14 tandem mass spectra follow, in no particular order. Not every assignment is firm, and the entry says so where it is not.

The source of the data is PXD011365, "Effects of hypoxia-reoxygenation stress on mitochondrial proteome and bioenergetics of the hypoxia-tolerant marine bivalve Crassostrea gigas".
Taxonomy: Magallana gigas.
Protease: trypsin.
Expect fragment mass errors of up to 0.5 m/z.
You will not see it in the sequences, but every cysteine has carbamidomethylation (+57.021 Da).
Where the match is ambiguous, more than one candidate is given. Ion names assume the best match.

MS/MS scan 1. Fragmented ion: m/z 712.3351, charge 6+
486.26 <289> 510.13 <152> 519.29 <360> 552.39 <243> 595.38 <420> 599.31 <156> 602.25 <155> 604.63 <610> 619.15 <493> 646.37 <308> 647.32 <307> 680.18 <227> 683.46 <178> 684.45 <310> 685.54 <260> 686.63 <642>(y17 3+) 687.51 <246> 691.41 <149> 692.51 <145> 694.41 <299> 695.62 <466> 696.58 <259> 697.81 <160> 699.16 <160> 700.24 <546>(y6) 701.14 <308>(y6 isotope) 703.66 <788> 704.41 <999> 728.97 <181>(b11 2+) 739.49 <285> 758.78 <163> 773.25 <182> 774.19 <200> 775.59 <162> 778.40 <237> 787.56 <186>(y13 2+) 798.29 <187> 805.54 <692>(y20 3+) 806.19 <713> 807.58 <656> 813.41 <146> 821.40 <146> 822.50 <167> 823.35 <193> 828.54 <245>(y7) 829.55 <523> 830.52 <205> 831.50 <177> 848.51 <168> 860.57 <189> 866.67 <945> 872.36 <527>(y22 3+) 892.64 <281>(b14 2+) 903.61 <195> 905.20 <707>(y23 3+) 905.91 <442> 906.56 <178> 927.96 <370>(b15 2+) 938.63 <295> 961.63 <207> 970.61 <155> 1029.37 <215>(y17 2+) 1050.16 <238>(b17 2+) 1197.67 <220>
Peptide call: VHCFMDHDNHYVVEAPFIPKEEDQEMELKIEDVPK via the M+1 peak
Probability correct: 0.80
Alternatives: VHCFMDHDNHYVVEAPFIPKEEDQ(+0.98)EMELKIEDVPK (0.05)
The 1 Da shift has two readings: isotope or deamidation.

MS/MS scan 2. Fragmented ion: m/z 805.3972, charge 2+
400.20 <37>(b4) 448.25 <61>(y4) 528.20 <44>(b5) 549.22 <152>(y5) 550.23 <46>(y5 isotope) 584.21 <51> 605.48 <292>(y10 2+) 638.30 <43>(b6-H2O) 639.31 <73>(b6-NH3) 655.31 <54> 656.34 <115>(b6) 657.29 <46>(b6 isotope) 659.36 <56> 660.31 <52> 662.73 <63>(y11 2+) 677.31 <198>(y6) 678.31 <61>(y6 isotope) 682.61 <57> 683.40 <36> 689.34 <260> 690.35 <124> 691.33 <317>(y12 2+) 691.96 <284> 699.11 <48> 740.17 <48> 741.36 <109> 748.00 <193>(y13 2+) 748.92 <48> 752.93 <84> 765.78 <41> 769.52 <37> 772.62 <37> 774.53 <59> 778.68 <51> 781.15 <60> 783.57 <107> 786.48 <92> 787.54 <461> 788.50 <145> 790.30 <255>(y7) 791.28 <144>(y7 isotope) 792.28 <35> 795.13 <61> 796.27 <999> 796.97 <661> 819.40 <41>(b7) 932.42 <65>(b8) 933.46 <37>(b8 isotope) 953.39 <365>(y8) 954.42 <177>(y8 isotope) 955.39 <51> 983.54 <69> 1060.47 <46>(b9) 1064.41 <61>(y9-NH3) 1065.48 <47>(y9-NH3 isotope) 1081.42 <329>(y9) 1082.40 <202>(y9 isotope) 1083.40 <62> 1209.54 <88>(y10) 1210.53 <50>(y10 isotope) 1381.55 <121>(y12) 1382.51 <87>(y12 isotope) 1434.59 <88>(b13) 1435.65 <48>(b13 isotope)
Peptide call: NIGDKQYLQTTGDR via the M+1 peak
Probability correct: 0.90

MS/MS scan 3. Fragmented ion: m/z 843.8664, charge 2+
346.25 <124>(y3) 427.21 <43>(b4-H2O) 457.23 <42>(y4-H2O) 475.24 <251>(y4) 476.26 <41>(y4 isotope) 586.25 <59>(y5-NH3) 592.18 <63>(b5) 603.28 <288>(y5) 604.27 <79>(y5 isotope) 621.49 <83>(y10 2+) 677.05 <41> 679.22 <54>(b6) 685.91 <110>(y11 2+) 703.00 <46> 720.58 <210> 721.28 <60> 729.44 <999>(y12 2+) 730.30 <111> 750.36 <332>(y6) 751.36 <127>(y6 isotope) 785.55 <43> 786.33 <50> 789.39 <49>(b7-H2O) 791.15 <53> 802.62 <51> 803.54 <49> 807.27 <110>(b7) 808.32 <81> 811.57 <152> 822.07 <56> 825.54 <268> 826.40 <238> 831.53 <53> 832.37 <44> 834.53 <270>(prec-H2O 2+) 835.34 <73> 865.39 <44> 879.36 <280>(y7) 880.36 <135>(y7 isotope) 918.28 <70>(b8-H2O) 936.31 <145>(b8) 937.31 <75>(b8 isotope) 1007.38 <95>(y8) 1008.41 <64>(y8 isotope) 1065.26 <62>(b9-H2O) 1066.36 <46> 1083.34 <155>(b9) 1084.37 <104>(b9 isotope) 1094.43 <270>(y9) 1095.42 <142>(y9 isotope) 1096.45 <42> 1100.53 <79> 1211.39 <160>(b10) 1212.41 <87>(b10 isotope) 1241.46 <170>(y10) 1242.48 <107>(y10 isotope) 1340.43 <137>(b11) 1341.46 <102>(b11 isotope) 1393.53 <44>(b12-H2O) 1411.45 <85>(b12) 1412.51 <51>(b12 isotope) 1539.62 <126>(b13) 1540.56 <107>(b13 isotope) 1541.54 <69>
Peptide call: DISEM(+15.99)SQEFQEAQK via the M+1 peak
Probability correct: 0.85
Species: Magallana gigas

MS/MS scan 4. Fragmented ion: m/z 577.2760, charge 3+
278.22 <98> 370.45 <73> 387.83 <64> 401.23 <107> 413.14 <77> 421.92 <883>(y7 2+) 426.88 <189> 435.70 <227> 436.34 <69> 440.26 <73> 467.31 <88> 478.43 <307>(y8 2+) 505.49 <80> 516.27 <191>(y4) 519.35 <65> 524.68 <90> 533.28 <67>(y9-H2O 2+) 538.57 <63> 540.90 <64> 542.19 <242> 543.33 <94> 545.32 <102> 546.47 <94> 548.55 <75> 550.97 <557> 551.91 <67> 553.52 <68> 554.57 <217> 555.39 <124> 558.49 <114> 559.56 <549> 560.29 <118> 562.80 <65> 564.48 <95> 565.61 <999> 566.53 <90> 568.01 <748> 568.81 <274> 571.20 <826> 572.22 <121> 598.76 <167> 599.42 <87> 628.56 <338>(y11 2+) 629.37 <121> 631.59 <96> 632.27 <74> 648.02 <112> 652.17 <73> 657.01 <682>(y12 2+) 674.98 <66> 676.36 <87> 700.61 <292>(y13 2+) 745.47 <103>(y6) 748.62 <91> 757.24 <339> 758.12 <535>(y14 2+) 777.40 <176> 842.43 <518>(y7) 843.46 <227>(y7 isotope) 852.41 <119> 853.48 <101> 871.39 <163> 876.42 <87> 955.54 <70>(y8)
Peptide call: QSDSGN(+0.98)GKLPNDNNIR
Probability correct: 0.95
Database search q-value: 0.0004 | Species: Magallana gigas

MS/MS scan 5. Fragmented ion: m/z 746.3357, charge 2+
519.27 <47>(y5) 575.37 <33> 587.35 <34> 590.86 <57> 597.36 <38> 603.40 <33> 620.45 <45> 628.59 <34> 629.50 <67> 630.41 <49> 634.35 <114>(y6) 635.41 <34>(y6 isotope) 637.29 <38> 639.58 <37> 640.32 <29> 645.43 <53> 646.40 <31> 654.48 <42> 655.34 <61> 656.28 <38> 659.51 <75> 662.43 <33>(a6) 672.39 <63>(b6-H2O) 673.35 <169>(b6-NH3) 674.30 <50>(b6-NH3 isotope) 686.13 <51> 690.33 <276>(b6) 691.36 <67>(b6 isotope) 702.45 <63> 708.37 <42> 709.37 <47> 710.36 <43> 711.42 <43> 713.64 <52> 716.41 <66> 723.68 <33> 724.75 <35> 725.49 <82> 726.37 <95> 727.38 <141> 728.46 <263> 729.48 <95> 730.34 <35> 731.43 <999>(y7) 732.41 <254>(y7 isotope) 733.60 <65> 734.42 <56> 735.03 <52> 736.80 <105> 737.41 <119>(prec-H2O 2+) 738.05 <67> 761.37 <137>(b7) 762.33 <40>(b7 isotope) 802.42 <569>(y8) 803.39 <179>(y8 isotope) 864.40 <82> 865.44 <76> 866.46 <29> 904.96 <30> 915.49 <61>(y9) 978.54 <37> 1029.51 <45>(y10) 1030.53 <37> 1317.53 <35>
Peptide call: SSQCNIAPN(+0.98)GGVMR
Probability correct: 0.98
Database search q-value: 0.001

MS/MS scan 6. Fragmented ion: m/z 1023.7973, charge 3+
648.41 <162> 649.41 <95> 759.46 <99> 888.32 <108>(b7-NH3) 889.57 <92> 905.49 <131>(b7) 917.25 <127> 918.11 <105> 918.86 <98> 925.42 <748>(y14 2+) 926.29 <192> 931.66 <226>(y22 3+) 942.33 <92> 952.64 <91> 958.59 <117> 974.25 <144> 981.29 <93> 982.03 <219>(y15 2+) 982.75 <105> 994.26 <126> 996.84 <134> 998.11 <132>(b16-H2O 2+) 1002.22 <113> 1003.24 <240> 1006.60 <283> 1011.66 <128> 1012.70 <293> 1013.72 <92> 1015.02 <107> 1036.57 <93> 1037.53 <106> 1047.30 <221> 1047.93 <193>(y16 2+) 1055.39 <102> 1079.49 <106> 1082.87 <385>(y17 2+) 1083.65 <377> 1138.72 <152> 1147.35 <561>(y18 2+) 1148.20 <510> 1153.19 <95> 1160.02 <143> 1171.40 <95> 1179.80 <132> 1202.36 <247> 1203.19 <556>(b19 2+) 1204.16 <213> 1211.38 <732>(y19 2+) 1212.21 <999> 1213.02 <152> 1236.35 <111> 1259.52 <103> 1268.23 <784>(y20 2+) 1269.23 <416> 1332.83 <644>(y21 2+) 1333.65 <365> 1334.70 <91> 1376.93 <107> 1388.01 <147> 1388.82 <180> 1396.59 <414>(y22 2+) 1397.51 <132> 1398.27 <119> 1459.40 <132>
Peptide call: YNQEIQEAMIFEN(+0.98)HYTQYTM(+15.99)ETLR
Probability correct: 0.45
Alternatives: YNQEIQEAM(+15.99)IFEN(+0.98)HYTQYTMETLR (0.20); YNQEIQEAM(+15.99)IFENHYTQ(+0.98)YTMETLR (0.15)
These differ only in where the modification sits.
Species: Magallana gigas

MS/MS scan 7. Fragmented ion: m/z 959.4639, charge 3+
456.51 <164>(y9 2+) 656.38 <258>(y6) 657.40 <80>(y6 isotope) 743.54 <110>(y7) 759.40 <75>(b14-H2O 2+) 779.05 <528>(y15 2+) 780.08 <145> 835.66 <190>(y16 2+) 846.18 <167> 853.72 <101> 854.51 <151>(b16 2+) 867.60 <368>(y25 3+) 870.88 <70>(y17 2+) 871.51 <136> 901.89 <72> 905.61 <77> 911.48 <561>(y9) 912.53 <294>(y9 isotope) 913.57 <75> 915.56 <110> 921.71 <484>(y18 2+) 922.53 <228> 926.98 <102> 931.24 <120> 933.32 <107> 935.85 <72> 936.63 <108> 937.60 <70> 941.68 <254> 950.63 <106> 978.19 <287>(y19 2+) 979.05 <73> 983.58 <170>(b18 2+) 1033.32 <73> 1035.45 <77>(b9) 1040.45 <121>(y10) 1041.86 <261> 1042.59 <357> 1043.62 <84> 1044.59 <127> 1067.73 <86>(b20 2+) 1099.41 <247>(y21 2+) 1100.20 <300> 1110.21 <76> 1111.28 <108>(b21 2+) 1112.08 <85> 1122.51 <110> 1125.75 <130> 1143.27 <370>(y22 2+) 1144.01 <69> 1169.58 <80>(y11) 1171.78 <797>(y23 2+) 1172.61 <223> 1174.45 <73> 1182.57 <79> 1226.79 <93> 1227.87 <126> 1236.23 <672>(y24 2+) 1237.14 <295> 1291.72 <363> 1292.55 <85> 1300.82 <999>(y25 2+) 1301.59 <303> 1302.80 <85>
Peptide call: YIEEGSN(+0.98)QITAISKGDEEPASPEAARL
Probability correct: 0.55
Alternatives: YIEEGSNQ(+0.98)ITAISKGDEEPASPEAARL (0.45)
These differ only in where the modification sits.

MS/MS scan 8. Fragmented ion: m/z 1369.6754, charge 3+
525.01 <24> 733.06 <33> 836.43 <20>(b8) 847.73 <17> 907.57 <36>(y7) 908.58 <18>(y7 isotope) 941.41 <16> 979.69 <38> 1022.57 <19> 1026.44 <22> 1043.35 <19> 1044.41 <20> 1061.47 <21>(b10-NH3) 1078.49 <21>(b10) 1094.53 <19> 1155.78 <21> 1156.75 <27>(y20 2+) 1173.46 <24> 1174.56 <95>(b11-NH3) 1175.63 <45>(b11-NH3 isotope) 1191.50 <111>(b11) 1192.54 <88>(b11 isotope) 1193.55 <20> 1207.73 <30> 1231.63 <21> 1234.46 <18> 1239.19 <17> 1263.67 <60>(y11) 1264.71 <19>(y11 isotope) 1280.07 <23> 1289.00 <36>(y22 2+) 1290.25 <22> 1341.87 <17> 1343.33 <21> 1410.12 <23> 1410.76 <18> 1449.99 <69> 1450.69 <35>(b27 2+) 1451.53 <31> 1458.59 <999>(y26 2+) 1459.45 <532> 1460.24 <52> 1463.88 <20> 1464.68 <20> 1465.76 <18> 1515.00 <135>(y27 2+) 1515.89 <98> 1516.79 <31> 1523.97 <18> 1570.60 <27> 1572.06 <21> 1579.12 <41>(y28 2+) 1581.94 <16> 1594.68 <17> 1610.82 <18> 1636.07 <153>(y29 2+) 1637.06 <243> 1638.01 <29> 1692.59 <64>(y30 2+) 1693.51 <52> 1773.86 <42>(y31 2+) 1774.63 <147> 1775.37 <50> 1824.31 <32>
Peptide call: SGNSDVYINQIPGGQYTNLQFQAFSLGLADQFEEVKK via the M+1 peak
Probability correct: 0.20
Alternatives: SGNSDVYINQIPGGQYTNLQFQ(+0.98)AFSLGLADQFEEVKK (0.20); SGNSDVYINQIPGGQYTNLQFQAFSLGLADQ(+0.98)FEEVKK (0.20); SGNSDVYINQIPGGQYTN(+0.98)LQFQAFSLGLADQFEEVKK (0.10)

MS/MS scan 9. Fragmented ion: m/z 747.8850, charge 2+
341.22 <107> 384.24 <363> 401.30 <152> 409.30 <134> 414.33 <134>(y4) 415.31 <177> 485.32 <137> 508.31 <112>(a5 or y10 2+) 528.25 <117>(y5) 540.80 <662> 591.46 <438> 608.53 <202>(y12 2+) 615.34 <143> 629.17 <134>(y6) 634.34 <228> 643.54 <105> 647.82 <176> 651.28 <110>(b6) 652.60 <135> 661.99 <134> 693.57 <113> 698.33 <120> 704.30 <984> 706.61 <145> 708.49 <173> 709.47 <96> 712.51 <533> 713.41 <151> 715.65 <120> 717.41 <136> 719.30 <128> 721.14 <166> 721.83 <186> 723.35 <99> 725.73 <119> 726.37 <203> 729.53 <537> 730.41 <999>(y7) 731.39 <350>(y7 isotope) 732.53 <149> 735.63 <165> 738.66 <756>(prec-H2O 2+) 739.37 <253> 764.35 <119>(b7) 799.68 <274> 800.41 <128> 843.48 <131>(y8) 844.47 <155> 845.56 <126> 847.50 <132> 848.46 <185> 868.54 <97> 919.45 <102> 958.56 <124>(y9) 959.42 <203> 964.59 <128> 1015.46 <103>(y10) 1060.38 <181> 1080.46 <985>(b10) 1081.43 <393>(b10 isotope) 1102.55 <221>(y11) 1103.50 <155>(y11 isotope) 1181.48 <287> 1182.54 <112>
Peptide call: DYISGDITTNPGLK via the M+1 peak
Probability correct: 0.90
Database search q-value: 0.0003

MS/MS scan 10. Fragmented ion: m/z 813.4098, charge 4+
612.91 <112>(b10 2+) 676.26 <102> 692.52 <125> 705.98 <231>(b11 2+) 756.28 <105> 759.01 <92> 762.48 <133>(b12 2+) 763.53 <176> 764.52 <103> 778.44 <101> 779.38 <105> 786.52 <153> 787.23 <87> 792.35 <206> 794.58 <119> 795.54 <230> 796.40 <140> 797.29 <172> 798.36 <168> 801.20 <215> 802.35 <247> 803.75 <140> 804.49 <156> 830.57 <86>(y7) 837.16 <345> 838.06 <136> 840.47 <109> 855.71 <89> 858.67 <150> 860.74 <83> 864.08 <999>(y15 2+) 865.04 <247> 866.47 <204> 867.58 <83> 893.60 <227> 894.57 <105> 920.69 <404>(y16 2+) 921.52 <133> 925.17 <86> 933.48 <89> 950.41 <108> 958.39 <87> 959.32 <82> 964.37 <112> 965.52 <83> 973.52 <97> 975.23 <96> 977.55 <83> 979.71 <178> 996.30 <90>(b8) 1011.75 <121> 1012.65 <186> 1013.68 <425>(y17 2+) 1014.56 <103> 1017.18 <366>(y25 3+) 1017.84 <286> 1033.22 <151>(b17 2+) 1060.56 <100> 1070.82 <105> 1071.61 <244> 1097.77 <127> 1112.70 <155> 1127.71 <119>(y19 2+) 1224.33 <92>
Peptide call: AELEKDYM(+15.99)IDWITNQVVQNITPDLEKK via the M+1 peak
Probability correct: 0.40
Alternatives: AELEKDYM(+15.99)IDWITN(+0.98)QVVQNITPDLEKK (0.30); AELEKDYM(+15.99)IDWITNQ(+0.98)VVQNITPDLEKK (0.05); AELEKDYM(+15.99)IDWITNQVVQN(+0.98)ITPDLEKK (0.05)

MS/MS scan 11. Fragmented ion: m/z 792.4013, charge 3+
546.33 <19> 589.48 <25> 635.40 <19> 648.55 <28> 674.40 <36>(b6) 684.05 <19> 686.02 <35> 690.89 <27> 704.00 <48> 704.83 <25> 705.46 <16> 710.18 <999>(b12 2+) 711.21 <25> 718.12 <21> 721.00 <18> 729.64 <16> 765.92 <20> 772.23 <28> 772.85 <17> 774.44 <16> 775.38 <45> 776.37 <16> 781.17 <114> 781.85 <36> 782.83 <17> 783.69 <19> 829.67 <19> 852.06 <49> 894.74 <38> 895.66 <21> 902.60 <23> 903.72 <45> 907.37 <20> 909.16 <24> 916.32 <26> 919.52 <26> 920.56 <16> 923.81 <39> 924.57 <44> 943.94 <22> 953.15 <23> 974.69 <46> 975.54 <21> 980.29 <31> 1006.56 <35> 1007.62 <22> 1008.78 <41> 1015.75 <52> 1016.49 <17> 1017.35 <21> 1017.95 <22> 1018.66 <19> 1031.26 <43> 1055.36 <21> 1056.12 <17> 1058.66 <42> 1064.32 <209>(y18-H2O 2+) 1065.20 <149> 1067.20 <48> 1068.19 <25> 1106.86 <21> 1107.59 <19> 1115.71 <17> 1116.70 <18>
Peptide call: VMNVTEDEEEEIKLEIN(+0.98)VLK
Probability correct: 0.20
Alternatives: VMN(+0.98)VTEDEEEEIKLEINVLK (0.15)
These differ only in where the modification sits.

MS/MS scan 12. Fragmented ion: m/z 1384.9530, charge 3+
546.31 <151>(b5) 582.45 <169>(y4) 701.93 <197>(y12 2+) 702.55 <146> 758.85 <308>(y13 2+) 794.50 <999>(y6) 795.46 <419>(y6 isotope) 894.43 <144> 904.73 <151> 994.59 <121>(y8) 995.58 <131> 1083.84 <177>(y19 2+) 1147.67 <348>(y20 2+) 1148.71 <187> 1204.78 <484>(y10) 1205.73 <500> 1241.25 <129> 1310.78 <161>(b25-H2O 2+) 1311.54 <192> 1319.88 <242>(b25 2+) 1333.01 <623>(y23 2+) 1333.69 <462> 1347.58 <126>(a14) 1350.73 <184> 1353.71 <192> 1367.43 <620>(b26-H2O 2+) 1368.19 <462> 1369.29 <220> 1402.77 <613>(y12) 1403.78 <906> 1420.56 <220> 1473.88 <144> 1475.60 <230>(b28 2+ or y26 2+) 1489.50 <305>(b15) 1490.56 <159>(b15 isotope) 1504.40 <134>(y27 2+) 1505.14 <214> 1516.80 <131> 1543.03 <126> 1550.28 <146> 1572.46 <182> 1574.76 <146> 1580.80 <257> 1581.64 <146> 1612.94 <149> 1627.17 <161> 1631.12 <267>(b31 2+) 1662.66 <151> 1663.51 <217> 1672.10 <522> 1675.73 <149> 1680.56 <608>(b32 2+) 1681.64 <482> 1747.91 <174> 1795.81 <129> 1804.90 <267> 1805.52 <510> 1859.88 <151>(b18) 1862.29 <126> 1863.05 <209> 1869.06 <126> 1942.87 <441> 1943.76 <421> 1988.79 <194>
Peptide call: SSQENPGDSEDGGDNPSWQGSQSQYLPTPLTVPDYFPR
Probability correct: 0.90
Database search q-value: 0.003

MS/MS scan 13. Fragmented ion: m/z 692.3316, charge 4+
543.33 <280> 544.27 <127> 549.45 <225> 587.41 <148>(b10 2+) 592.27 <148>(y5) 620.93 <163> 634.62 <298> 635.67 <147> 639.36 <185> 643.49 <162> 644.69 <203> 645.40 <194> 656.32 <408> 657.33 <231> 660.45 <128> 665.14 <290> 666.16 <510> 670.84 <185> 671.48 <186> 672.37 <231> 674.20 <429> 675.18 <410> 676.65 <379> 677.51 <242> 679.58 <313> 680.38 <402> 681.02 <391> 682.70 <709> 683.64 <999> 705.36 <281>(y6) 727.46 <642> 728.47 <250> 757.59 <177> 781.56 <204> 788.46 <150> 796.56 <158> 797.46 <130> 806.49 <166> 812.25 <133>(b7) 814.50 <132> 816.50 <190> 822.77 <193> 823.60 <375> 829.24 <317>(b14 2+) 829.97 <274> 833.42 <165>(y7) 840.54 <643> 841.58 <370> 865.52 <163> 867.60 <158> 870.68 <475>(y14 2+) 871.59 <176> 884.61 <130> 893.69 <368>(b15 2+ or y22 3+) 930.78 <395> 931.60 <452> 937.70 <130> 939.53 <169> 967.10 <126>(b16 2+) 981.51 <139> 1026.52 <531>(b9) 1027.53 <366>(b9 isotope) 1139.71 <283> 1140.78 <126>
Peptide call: SHAHTYDTIM(+15.99)NKIEQFQLNEMAK via the M+1 peak
Probability correct: 0.90
Alternatives: SHAHTYDTIM(+15.99)N(+0.98)KIEQFQLNEMAK (0.05)
The 1 Da shift has two readings: isotope or deamidation.
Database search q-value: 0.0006

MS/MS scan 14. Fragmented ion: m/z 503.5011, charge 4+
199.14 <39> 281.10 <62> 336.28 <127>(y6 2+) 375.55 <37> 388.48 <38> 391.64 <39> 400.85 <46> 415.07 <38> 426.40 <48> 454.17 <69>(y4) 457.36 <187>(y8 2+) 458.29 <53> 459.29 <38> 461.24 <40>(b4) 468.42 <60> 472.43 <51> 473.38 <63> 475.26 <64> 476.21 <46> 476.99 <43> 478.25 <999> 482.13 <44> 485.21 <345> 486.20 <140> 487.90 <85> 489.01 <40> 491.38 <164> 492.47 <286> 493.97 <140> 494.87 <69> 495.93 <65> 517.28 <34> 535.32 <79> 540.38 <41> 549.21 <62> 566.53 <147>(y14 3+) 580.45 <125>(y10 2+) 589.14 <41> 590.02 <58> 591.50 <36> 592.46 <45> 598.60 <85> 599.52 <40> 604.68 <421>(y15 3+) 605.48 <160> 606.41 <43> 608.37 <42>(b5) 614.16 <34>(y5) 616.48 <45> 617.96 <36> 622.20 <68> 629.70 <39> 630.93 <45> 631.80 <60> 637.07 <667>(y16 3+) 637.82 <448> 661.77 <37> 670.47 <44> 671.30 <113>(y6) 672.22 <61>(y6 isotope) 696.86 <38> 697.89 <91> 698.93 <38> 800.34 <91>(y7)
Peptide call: TPDFFKDFVIEGCGIHK via the M+1 peak
Probability correct: 0.99
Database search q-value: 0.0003